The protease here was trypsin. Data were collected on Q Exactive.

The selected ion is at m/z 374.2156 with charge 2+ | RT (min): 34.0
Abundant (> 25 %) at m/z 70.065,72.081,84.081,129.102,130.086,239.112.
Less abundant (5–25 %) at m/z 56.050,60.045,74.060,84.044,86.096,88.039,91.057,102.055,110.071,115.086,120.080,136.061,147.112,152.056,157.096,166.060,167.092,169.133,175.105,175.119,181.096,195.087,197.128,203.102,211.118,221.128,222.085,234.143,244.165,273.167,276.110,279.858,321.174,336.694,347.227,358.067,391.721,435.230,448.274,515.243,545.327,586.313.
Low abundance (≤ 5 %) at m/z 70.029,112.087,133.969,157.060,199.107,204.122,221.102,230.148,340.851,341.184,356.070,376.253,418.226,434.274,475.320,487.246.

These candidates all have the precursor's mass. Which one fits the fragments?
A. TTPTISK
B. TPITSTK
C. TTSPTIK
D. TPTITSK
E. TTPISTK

A; TTPTISK. Totals of matched b and y ions: 7 for A, 2 for B, 4 for C, 4 for D and 5 for E.

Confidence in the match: 0.99
Annotated peaks:
70.07 → imm. P
129.10 → y_1-H2O
84.08 → imm. K-NH3
130.09 → y_1-NH3
86.10 → imm. L/I
147.11 → y_1
74.06 → a_1
60.05 → imm. S
175.11 → a_2
545.33 → y_5
234.14 → y_2
203.10 → b_2
273.17 → y_5²⁺
448.27 → y_4
347.23 → y_3